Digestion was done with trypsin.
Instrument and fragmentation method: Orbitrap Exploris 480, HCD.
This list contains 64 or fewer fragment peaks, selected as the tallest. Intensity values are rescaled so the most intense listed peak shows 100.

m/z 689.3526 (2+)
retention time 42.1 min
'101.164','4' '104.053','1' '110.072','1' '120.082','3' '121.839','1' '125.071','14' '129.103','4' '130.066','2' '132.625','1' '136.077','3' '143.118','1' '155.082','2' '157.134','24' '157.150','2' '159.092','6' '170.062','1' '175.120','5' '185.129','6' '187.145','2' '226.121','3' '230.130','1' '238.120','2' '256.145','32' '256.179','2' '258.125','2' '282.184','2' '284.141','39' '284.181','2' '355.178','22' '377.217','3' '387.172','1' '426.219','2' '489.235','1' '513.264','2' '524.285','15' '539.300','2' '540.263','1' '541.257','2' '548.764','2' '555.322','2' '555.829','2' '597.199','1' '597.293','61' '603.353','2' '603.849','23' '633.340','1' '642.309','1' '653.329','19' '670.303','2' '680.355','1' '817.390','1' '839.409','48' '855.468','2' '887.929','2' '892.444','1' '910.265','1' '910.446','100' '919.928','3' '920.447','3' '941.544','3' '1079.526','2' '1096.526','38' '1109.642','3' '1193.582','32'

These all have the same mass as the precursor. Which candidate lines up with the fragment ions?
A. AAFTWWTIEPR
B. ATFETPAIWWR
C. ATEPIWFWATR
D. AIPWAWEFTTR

AIPWAWEFTTR, candidate D.

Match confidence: secure
Fragment annotation:
- 120.082: F immonium
- 157.134: a2
- 159.092: W immonium
- 175.120: y1
- 185.129: b2
- 230.130: internal-WA-CO
- 256.145: internal-PW-CO
- 258.125: internal-WA
- 282.184: b3
- 284.141: internal-PW
- 355.178: internal-PWA
- 377.217: y3
- 524.285: y4
- 539.300: b5
- 541.257: internal-PWAW
- 548.764: y8 2+
- 597.293: y9 2+
- 653.329: y5
- 670.303: internal-PWAWE
- 680.355: parent-H2O 2+
- 839.409: y6
- 892.444: y7-H2O
- 910.446: y7
- 1096.526: y8
- 1193.582: y9